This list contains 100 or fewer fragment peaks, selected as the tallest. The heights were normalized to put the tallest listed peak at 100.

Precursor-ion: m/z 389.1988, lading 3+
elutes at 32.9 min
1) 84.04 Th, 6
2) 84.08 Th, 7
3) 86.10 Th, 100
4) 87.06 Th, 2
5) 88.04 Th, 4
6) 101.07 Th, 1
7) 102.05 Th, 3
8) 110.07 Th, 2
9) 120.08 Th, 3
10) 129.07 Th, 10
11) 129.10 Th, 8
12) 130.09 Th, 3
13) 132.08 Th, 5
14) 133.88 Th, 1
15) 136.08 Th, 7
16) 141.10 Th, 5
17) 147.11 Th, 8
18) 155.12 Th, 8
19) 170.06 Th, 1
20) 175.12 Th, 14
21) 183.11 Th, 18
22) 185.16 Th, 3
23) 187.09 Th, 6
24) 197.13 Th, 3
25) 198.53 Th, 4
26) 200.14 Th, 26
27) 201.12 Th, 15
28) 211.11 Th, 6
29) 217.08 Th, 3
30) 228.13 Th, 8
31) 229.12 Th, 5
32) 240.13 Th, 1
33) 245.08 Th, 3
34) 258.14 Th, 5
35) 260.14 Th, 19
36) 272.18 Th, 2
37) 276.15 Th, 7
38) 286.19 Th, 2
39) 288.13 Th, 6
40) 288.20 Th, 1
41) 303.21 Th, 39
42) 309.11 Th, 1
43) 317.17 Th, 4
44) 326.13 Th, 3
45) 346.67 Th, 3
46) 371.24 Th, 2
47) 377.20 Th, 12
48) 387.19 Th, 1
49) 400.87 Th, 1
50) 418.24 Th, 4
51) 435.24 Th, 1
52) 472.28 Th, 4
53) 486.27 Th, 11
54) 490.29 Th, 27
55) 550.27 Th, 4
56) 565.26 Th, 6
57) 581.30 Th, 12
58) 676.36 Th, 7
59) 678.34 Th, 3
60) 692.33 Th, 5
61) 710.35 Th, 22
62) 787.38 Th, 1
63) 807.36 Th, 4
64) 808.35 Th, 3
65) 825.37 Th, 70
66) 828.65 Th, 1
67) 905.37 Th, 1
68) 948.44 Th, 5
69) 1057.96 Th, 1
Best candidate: LNIDEYDKR
Chance of being right: 0.99
Other contenders: none
Modifications: none
Calculated mass: 1164.5775 Da
Precursor error: -2.5 ppm
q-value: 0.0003
Residues whose order the peaks leave open: L1-N2
Interpreted peaks: 84.04 imm(E-H2O), 84.08 imm(K-NH3), 86.10 imm(L/I), 87.06 imm(N), 88.04 imm(D), 102.05 imm(E), 136.08 imm(Y), 175.12 y1, 200.14 a2, 201.12 internal ID-CO, 211.11 b2-NH3, 217.08 internal DE-CO, 228.13 b2, 229.12 internal ID, 245.08 internal DE, 286.19 y2-NH3, 303.21 y2, 346.67 y5-H2O++, 418.24 y3, 581.30 y4, 692.33 y5-H2O, 710.35 y5, 807.36 y6-H2O, 808.35 y6-NH3, 825.37 y6

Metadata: Species: Schistosoma mansoni. The sample: material: esophageal fragment of adult worm; time: adult, 45 days after mouse infection. Proteins were proteolysed with trypsin. The data come from Q Exactive HF.